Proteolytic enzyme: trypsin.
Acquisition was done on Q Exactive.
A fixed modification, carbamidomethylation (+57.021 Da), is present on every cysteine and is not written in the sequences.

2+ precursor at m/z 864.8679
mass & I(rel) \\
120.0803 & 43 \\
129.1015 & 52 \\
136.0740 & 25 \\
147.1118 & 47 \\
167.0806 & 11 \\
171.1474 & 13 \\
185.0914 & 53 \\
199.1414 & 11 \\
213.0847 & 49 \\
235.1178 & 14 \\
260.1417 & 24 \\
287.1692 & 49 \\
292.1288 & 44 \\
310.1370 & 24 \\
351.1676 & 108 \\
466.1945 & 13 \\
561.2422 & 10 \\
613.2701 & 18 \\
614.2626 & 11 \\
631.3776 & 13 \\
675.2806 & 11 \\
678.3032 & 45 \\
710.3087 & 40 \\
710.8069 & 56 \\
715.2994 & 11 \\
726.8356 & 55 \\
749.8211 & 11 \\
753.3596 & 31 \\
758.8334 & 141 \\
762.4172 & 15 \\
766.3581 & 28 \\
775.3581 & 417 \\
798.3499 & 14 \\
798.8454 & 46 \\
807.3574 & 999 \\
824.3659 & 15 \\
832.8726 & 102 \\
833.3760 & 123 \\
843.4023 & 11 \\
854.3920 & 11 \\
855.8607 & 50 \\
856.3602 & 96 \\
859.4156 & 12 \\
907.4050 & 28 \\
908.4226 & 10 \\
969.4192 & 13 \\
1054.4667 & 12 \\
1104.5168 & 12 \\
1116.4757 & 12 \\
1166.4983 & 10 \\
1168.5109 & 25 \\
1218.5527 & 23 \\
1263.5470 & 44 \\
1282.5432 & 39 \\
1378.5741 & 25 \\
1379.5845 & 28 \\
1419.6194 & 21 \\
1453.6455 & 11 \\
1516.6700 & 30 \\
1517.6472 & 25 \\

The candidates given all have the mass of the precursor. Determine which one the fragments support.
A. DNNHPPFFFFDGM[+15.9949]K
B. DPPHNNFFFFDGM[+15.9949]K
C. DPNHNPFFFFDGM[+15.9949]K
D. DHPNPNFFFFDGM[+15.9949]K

Best fit: B
Ion matches (b and y): 12 for A, 21 for B, 15 for C and 15 for D.

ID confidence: confident, 99%
Ion assignments: 807.36 [y13++] | 775.36 [y13-CH4SO++] | 758.83 [y12++] | 833.38 [parent-CH4SO++ M+1] | 351.17 [y3] | 832.87 [parent-CH4SO++] | 856.36 [parent-NH3++] | 710.81 [y11++ M+1] | 726.84 [y12-CH4SO++] | 185.09 [a2] | 129.10 [y1-H2O] | 855.86 [parent-H2O++] | 213.08 [b2] | 287.17 [y3-CH4SO] | 147.11 [y1] | 798.85 [y13-NH3++] | 292.13 [b3-H2O] | 1263.55 [b10] | 120.08 [imm(F)] | 710.31 [y11++] | 1282.54 [y10] | 1516.67 [y12] | 1379.58 [b11 M+1] | 907.41 [y7] | 1168.51 [y9] | 1378.57 [b11] | 310.14 [b3] | 1218.55 [y10-CH4SO] | 1419.62 [y11] | 613.27 [y5] | 798.35 [y13-H2O++] | 235.12 [int PH] | 969.42 [b8] | 466.19 [y4] | 1116.48 [b9] | 1054.47 [y8] | 843.40 [y7-CH4SO] | 675.28 [b6] | 749.82 [y12-H2O++] | 561.24 [b5]